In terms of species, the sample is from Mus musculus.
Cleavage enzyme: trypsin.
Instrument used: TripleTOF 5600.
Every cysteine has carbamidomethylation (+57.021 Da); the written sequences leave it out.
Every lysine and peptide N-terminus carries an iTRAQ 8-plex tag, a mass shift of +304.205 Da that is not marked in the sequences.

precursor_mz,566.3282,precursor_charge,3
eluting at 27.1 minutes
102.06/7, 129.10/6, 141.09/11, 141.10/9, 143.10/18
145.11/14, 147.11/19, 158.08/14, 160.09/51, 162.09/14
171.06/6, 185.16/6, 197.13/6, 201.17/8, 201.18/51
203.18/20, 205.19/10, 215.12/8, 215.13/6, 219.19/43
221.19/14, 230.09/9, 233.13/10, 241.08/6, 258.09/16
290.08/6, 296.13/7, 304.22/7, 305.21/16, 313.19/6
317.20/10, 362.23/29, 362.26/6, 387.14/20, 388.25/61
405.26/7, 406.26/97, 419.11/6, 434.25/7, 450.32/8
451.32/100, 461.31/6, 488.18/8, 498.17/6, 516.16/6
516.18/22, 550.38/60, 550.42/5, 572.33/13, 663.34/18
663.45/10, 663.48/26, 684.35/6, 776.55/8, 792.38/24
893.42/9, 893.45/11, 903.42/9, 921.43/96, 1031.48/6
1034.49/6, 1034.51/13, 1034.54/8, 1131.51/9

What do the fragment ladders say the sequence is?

A precursor at m/z 566.3282 with charge 3+ means a neutral mass of 1695.963 Da.

y series, C-terminal end first, starting from the mass of water plus a proton (19.018):
y1 451.32: +432.30 = K(+304.21)
y2 550.38: +99.06 = V
y3 663.48: +113.10 = L/I
y4 776.55: +113.07 = L/I
From the final y ion to the whole peptide (MH+): 920.42 = a stretch of undetermined residues

Beginning at a proton (1.007), read the b ions from the N-terminus:
b1 406.26: +405.25 = T with the terminal +304.21
b3 663.34: +257.08 = perhaps C(+57.02) + P (order unknown)
b4 792.38: +129.04 = E
b5 921.43: +129.05 = E
b6 1034.51: +113.08 = L/I
Between the last b ion and the whole peptide (MH+ - H2O): 644.45 = a stretch of undetermined residues

These steps get as far as T{257.08}EELLVK, leaving the gaps open. L is written for L/I.

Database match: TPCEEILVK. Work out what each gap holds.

257.08: PC(cam), 257.083 by calculation
Whole peptide: calculated 1695.969 Da, measured 1695.963.

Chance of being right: 99%
Fragment assignments:
- y1 +K, 451.32
- y2 +V, 550.38
- y3 +L, 663.48
- y4 +I, 776.55
- b1 +T, 406.26
- b3 +PC, 663.34
- b4 +E, 792.38
- b5 +E, 921.43
- b6 +I, 1034.51
- b5-H2O, 903.42
- E immonium, 102.06
- tag ion, 305.21